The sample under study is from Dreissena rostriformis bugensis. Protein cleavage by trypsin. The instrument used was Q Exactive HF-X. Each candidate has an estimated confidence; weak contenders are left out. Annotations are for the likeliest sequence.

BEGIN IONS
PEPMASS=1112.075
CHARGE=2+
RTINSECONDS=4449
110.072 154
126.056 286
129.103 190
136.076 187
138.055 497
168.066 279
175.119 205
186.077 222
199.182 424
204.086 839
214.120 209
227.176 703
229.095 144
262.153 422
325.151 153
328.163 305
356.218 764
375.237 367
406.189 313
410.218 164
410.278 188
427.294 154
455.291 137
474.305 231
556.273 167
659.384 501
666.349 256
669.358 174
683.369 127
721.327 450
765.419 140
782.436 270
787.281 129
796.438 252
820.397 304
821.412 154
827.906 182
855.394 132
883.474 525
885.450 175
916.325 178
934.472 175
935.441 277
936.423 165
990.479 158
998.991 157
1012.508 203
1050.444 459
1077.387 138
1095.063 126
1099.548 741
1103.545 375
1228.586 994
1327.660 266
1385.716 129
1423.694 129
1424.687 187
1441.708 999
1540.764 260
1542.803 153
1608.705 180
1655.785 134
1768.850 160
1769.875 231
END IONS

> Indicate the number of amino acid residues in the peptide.
20 residues.

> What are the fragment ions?
m/z 175.12: y1
m/z 262.15: y2
m/z 375.24: y3
m/z 474.31: y4
m/z 659.38: y6
m/z 796.44: y7
m/z 883.47: y8
m/z 1012.51: y9
m/z 1099.55: y10
m/z 1228.59: y11
m/z 669.36: b6
m/z 1103.55: precursor-17^2+
m/z 328.16: int. VNN
m/z 110.07: imm H

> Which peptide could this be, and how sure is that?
{"IVEVNNVNIESESHGQVISR": 0.99}

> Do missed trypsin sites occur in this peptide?
Zero.